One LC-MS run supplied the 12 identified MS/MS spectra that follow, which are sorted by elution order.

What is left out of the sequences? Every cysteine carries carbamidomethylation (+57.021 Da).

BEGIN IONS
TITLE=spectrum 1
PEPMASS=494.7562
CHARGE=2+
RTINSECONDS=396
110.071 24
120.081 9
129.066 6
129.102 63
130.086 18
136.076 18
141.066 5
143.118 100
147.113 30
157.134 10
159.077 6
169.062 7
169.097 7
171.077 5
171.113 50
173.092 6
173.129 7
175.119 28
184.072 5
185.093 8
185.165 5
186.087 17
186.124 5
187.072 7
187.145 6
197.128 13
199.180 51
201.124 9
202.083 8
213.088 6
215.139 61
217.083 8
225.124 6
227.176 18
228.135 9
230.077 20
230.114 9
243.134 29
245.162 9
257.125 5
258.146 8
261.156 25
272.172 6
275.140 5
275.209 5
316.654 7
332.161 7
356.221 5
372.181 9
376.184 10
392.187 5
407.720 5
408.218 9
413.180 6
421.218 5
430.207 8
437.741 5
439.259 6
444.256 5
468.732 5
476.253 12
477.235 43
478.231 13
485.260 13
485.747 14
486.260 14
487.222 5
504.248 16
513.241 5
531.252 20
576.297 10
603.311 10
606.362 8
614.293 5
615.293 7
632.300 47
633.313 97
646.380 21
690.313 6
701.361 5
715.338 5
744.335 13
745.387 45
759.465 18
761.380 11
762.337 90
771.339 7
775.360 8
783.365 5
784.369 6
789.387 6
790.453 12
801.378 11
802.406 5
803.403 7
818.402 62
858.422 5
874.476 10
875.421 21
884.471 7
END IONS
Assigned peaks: 147.113 y(1), 261.156 y(2), 376.184 y(3), 477.235 y(4), 576.297 y(5), 761.380 y(7), 818.402 y(8), 171.113 b(2), 228.135 b(3), 129.102 y(1)-H2O, 130.086 y(1)-NH3, 801.378 y(8)-NH3, 143.118 a(2), 485.747 precursor-H2O++, 258.146 internal GVT
ID: GLGQGVTDNK
How sure: 0.99
Bonds covered: 7 of 9
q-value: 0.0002

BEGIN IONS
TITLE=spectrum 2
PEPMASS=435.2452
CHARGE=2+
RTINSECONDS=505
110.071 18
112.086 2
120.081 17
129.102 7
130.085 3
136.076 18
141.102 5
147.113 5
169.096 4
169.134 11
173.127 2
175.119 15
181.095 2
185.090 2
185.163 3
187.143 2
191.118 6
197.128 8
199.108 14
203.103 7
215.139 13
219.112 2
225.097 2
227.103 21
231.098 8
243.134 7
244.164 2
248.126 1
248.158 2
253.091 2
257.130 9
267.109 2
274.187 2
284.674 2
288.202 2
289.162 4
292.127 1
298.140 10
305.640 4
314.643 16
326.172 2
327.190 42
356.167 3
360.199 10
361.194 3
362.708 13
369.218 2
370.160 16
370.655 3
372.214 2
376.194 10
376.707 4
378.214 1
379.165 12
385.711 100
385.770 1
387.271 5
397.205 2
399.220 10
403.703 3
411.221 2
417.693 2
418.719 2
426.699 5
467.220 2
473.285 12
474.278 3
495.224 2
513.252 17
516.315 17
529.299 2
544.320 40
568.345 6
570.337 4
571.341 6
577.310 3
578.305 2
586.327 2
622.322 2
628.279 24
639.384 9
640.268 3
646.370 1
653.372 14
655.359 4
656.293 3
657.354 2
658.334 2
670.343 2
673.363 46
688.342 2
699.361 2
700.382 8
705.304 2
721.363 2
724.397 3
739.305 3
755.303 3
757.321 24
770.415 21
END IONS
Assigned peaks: 175.119 y(1), 289.162 y(2), 360.199 y(3), 473.285 y(4), 544.320 y(5), 673.363 y(6), 770.415 y(7), 385.711 y(7)++, 197.128 b(2), 326.172 b(3), 397.205 b(4), 376.707 y(7)-H2O++, 169.134 a(2), 298.140 internal PEA, 411.221 internal PEAI, 112.086 R-NH3 immonium
ID: VPEAIANR
How sure: 0.99
Bonds covered: 7 of 7
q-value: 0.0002

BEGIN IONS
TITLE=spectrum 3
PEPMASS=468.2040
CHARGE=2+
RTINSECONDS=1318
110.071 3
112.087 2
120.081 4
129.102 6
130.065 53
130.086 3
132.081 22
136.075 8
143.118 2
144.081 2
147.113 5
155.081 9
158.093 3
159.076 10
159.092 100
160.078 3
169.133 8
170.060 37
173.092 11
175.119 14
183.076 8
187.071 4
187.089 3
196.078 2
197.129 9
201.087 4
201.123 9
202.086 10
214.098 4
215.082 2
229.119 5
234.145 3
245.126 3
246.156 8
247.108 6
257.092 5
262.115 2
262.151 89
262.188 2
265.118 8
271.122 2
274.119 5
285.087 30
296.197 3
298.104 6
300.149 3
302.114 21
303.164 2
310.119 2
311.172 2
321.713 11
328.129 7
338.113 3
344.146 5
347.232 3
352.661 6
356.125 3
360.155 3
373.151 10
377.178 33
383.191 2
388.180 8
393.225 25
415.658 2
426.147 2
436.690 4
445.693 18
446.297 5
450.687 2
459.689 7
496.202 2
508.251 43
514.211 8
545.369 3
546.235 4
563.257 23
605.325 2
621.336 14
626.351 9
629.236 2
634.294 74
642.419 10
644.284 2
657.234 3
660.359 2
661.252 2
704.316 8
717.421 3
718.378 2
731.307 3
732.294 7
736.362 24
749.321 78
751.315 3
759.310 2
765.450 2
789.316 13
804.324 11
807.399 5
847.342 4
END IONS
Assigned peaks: 175.119 y(1), 262.151 y(2), 377.178 y(3), 563.257 y(4), 634.294 y(5), 749.321 y(6), 302.114 b(2), 373.151 b(3), 158.093 y(1)-NH3, 245.126 y(2)-NH3, 360.155 y(3)-NH3, 546.235 y(4)-NH3, 731.307 y(6)-H2O, 732.294 y(6)-NH3, 274.119 a(2), 459.689 precursor-NH3++, 159.076 internal DA-CO, 187.071 internal DA, 112.087 R-NH3 immonium, 159.092 W immonium, 160.078 internal DA-CO isotope
ID: WDAWDSR
How sure: 0.99
Bonds covered: 6 of 6
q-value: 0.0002

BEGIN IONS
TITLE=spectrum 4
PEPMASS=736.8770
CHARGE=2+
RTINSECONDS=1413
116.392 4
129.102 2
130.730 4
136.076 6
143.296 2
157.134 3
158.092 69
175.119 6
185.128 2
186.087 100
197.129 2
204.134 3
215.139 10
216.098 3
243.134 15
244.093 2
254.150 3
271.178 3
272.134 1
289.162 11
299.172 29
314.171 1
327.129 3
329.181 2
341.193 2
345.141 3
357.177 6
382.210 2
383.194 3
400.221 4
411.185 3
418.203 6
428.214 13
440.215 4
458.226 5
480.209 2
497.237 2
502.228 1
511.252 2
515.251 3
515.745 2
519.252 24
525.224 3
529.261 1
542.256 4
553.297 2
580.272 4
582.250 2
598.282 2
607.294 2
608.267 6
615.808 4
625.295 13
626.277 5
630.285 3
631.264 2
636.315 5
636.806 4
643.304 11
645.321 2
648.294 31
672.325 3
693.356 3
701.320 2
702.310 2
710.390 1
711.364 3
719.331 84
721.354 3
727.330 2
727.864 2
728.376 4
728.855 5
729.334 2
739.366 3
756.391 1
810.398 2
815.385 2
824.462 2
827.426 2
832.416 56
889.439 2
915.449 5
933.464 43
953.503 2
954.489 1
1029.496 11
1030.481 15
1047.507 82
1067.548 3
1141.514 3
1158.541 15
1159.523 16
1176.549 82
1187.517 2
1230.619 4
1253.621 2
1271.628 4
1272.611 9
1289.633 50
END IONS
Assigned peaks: 204.134 y(2), 341.193 y(3), 824.462 y(7), 953.503 y(8), 1067.548 y(9), 1230.619 y(10), 615.808 y(10)++, 243.134 b(2), 129.102 y(1)-H2O, 607.294 y(10)-NH3++, 502.228 b(4)-H2O, 215.139 a(2), 727.864 precursor-H2O++, 136.076 Y immonium
ID: EIYNEQELLHGK
How sure: 0.90
Bonds covered: 6 of 11
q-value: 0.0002

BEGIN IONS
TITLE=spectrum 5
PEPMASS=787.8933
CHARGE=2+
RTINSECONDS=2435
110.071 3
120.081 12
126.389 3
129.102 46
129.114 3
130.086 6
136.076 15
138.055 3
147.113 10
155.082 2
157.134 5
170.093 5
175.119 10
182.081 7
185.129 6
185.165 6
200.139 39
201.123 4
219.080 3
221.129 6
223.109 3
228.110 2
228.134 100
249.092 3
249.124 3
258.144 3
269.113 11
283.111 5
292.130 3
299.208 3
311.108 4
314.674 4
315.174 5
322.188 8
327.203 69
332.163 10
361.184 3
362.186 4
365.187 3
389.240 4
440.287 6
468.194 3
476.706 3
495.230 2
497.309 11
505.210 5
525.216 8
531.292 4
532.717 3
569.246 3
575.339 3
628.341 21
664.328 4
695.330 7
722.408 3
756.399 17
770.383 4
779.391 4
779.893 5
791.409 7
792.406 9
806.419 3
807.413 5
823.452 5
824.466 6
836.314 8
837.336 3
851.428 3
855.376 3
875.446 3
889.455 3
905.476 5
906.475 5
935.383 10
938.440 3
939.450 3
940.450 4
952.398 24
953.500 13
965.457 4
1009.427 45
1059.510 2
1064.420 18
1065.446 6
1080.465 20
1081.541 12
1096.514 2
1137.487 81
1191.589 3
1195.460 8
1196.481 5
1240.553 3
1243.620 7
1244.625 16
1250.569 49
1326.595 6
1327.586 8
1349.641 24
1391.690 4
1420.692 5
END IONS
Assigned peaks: 147.113 y(1), 389.240 y(3), 575.339 y(5), 722.408 y(6), 823.452 y(7), 1243.620 y(10), 185.129 b(2), 332.163 b(3), 495.230 b(4), 129.102 y(1)-H2O, 130.086 y(1)-NH3, 258.144 y(2)-H2O, 157.134 a(2), 120.081 F immonium, 136.076 Y immonium
ID: IAM(ox)YQETFSVIEK
How sure: 0.90
Bonds covered: 8 of 12
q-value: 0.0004

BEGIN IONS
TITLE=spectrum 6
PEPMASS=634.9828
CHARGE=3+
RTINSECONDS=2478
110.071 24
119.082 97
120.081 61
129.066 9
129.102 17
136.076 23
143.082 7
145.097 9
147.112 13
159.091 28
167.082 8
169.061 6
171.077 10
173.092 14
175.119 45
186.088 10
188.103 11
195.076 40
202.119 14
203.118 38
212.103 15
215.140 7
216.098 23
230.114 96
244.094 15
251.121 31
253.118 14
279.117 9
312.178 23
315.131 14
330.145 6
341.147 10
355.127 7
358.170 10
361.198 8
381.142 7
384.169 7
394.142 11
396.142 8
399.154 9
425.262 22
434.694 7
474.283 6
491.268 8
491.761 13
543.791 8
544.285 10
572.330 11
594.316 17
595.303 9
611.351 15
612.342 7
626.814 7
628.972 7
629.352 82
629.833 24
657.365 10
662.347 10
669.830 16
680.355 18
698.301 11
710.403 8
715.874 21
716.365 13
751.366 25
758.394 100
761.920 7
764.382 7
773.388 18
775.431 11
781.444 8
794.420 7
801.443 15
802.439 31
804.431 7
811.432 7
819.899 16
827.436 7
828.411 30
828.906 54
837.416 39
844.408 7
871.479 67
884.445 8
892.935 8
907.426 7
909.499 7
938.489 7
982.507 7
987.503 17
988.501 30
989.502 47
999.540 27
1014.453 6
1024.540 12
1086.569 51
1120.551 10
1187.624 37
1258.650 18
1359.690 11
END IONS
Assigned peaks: 175.119 y(1), 312.178 y(2), 425.262 y(3), 572.330 y(4), 629.352 y(5), 758.394 y(6), 871.479 y(7), 999.540 y(8), 1086.569 y(9), 543.791 y(9)++, 1187.624 y(10), 594.316 y(10)++, 1258.650 y(11), 629.833 y(11)++, 1359.690 y(12), 680.355 y(12)++, 715.874 y(13)++, 773.388 y(14)++, 837.416 y(15)++, 230.114 b(2), 358.170 b(3), 982.507 y(8)-NH3, 491.268 y(8)-H2O++, 491.761 y(8)-NH3++, 764.382 y(14)-H2O++, 828.411 y(15)-H2O++, 828.906 y(15)-NH3++, 892.935 y(16)-NH3++, 212.103 b(2)-H2O, 341.147 b(3)-NH3, 1014.453 b(10)-H2O, 202.119 a(2), 145.097 internal AT-CO, 173.092 internal AT, 188.103 internal SQ-CO, 216.098 internal SQ, 244.094 internal QD, 315.131 internal QDA, 110.071 H immonium, 120.081 F immonium
ID: TQQDATATSQLEGFLHR
How sure: 0.99
Bonds covered: 15 of 16
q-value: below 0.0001

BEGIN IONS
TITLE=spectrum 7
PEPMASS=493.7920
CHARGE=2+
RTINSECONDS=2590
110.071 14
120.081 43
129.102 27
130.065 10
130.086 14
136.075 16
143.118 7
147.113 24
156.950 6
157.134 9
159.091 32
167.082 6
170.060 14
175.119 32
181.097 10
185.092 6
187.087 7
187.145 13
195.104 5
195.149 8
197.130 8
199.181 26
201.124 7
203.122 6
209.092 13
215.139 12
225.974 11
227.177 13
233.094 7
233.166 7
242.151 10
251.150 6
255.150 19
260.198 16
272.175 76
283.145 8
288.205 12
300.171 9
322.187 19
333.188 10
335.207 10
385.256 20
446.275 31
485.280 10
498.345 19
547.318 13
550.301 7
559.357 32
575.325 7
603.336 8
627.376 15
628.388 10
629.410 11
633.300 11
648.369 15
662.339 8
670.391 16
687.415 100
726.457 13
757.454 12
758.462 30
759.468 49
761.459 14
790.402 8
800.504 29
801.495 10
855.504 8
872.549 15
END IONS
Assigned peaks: 175.119 y(1), 333.188 y(3), 446.275 y(4), 559.357 y(5), 687.415 y(6), 800.504 y(7), 300.171 b(2), 670.391 y(6)-NH3, 335.207 y(6)-H2O++, 272.175 a(2), 485.280 precursor-NH3++, 159.091 W immonium
ID: WLQLISAR
How sure: 0.98
Bonds covered: 6 of 7

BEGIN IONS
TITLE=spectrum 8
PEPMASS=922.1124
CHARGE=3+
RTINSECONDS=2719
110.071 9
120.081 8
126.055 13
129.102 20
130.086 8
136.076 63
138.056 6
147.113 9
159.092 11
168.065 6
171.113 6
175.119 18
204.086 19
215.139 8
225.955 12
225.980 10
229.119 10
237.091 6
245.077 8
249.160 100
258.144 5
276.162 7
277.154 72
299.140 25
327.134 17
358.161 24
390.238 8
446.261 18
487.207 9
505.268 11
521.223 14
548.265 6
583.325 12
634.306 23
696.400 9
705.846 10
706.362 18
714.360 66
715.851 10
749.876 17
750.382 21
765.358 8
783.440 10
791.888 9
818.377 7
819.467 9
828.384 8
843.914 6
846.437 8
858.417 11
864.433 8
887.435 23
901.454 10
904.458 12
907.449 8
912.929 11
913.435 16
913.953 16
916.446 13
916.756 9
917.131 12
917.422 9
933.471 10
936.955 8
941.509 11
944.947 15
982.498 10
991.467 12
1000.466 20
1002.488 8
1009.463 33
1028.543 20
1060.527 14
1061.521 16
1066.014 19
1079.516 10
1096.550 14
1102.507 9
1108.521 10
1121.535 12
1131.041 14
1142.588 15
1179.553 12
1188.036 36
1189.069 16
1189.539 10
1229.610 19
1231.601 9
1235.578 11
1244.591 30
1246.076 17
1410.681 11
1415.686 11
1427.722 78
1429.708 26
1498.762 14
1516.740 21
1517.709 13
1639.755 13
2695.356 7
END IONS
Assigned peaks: 147.113 y(1), 446.261 y(4), 583.325 y(5), 696.400 y(6), 783.440 y(7), 941.509 y(9), 1028.543 y(10), 1142.588 y(11), 1229.610 y(12), 1427.722 y(14), 714.360 y(14)++, 1498.762 y(15), 749.876 y(15)++, 843.914 y(17)++, 887.435 y(18)++, 944.947 y(19)++, 1009.463 y(20)++, 1066.014 y(21)++, 1188.036 y(23)++, 1244.591 y(24)++, 277.154 b(2), 390.238 b(3), 505.268 b(4), 634.306 b(5), 991.467 b(8), 129.102 y(1)-H2O, 130.086 y(1)-NH3, 258.144 y(2)-H2O, 1410.681 y(14)-NH3, 705.846 y(14)-NH3++, 791.888 y(16)-NH3++, 1000.466 y(20)-H2O++, 1121.535 y(22)-H2O++, 1235.578 y(24)-H2O++, 858.417 b(7)-H2O, 1517.709 b(14)-H2O, 1179.553 b(23)-H2O++, 249.160 a(2), 916.446 precursor-NH3+++, 171.113 internal GL, 229.119 internal LD, 245.077 internal DE, 358.161 internal LDE, 487.207 internal DELE, 521.223 internal YLDE, 110.071 H immonium, 136.076 Y immonium, 750.382 y(15)++ isotope
ID: LYLDELEDSSTAPTSNSSASLHGLEK
How sure: 0.99
Bonds covered: 19 of 25
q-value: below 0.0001

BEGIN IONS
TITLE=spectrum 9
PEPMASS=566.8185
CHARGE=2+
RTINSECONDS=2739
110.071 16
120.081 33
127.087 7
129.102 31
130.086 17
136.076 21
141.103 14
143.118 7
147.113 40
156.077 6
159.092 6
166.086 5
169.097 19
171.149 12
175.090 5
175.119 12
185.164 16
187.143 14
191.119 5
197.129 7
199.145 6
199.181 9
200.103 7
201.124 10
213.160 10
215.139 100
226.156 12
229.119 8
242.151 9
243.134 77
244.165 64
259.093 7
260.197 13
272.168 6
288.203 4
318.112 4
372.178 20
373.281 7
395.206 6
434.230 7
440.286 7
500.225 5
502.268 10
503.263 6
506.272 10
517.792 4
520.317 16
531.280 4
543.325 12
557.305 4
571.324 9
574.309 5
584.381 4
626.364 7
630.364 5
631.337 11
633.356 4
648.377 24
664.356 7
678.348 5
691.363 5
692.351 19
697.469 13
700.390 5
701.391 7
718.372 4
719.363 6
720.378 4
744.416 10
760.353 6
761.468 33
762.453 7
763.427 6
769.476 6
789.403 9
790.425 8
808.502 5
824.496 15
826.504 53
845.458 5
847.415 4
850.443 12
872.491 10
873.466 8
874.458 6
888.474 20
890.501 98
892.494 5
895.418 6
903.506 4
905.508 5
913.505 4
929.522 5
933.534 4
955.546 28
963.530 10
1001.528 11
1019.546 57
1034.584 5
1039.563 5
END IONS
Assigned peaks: 147.113 y(1), 260.197 y(2), 373.281 y(3), 520.317 y(4), 648.377 y(5), 761.468 y(6), 890.501 y(7), 1019.546 y(8), 243.134 b(2), 372.178 b(3), 760.353 b(6), 129.102 y(1)-H2O, 130.086 y(1)-NH3, 584.381 y(5)-CH4SO, 826.504 y(7)-CH4SO, 872.491 y(7)-H2O, 873.466 y(7)-NH3, 955.546 y(8)-CH4SO, 1001.528 y(8)-H2O, 215.139 a(2), 502.268 internal LQM(ox)L
ID: IEELQM(ox)LLK
How sure: 0.99
Bonds covered: 8 of 8
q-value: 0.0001

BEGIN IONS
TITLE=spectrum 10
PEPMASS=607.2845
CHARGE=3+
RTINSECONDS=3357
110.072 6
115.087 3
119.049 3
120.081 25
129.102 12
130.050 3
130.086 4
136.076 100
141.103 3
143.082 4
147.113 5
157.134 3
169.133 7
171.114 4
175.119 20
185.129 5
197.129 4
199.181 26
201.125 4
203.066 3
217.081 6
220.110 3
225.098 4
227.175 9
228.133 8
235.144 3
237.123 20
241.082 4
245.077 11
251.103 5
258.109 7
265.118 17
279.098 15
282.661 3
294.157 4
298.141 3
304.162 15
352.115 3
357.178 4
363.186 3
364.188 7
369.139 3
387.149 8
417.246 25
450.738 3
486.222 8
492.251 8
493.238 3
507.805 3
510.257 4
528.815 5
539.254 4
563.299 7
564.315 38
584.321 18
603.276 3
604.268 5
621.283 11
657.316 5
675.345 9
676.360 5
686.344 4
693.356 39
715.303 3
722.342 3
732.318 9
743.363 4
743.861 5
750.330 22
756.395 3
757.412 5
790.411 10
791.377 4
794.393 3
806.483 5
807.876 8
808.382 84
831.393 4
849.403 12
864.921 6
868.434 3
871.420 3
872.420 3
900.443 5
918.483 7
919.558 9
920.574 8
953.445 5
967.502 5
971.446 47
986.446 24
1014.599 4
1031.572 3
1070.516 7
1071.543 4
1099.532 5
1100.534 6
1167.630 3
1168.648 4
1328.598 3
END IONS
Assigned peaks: 175.119 y(1), 304.162 y(2), 417.246 y(3), 564.315 y(4), 282.661 y(4)++, 693.356 y(5), 808.382 y(6), 971.446 y(7), 486.222 y(7)++, 1070.516 y(8), 1328.598 y(10), 265.118 b(2), 364.188 b(3), 621.283 b(5), 750.330 b(6), 849.403 b(7), 675.345 y(5)-H2O, 953.445 y(7)-H2O, 603.276 b(5)-H2O, 732.318 b(6)-H2O, 831.393 b(7)-H2O, 237.123 a(2), 217.081 internal DE-CO, 228.133 internal VQ, 245.077 internal DE, 251.103 internal YD-CO, 258.109 internal QE, 279.098 internal YD, 357.178 internal VQE, 369.139 internal QEE-H2O, 387.149 internal QEE, 120.081 F immonium, 136.076 Y immonium
ID: TYVQEEVYDEFLER
How sure: 0.99
Bonds covered: 12 of 13
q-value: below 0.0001
Likely also present: LLDDVFFSEK (2+, m/z 606.81): 147.113 y(1), 227.175 b(2), 363.186 y(3), 510.257 y(4), 756.395 y(6), 871.420 y(7), 986.446 y(8), 1099.532 y(9)

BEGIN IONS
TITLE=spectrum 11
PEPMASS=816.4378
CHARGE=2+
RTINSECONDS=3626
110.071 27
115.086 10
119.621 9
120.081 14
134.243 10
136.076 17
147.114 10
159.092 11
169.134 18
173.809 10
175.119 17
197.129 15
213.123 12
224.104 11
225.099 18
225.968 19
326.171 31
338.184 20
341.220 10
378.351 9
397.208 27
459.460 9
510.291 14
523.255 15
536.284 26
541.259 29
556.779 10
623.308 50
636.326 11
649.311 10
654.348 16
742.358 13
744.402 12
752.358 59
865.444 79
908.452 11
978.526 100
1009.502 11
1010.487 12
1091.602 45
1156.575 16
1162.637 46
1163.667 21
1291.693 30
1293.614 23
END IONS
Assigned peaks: 175.119 y(1), 536.284 y(4), 623.308 y(5), 752.358 y(6), 865.444 y(7), 978.526 y(8), 1091.602 y(9), 1162.637 y(10), 1291.693 y(11), 744.402 y(13)++, 541.259 b(6), 654.348 b(7), 224.104 b(3)-H2O, 523.255 b(6)-H2O, 636.326 b(7)-H2O, 169.134 internal PV-CO, 197.129 internal PV, 326.171 internal PVE, 397.208 internal PVEA, 510.291 internal PVEAI, 136.076 Y immonium
ID: GSPVEAIILESPYTR
How sure: 0.99
Bonds covered: 10 of 14
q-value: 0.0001

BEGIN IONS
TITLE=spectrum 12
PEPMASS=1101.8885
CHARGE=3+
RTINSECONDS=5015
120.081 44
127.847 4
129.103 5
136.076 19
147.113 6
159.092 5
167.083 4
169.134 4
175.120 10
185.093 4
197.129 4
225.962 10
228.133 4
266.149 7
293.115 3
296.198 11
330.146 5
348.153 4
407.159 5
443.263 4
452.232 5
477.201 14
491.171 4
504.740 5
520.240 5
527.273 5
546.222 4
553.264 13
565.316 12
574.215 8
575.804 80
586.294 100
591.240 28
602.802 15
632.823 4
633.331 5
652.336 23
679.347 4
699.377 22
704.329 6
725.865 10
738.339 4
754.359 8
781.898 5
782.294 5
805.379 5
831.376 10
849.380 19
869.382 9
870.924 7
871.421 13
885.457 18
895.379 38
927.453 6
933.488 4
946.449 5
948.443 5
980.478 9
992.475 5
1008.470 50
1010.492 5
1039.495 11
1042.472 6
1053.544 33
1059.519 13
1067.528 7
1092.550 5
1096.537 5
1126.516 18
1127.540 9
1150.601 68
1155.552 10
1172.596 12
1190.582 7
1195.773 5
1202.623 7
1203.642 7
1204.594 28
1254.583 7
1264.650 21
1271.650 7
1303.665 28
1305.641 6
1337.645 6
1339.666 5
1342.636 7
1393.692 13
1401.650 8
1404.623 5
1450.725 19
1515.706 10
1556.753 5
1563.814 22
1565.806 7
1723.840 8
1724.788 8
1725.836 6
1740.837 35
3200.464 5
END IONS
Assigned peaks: 175.120 y(1), 586.294 y(5), 699.377 y(6), 885.457 y(7), 1053.544 y(9), 527.273 y(9)++, 1150.601 y(10), 575.804 y(10)++, 1264.650 y(11), 632.823 y(11)++, 1393.692 y(12), 1556.753 y(13), 1740.837 y(15), 870.924 y(15)++, 927.453 y(16)++, 895.379 b(7), 1008.470 b(8), 1204.594 b(10), 1303.665 b(11), 1450.725 b(12), 1563.814 b(13), 992.475 y(17)-NH3++, 980.478 a(8), 167.083 internal PS-H2O, 169.134 internal PV-CO, 185.093 internal PS, 197.129 internal PV, 266.149 internal PPA, 293.115 internal YE, 296.198 internal PVV, 330.146 internal PSY-H2O, 348.153 internal PSY, 407.159 internal DYQ, 443.263 internal PVVF, 452.232 internal PPAW, 477.201 internal PSYE, 520.240 internal DYQL, 565.316 internal PPAWI, 591.240 internal PSYEN, 120.081 F immonium, 136.076 Y immonium, 159.092 W immonium, 871.421 y(15)++ isotope
ID: IPYDDYQLPVVFLPSYENPPAWIPAQDR
How sure: 0.98
Bonds covered: 15 of 27
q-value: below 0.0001

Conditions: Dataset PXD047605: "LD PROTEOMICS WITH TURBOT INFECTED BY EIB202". Taxon: Scophthalmus maximus. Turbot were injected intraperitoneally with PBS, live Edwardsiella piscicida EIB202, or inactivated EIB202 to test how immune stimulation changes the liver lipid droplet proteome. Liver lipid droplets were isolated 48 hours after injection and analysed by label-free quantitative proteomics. The sample: material: liver lipid droplets; time: 48 hours post-injection; treatment: PBS injection (control). Proteolytic enzyme: trypsin. Spectra were acquired by HCD fragmentation; the instrument was Q Exactive HF.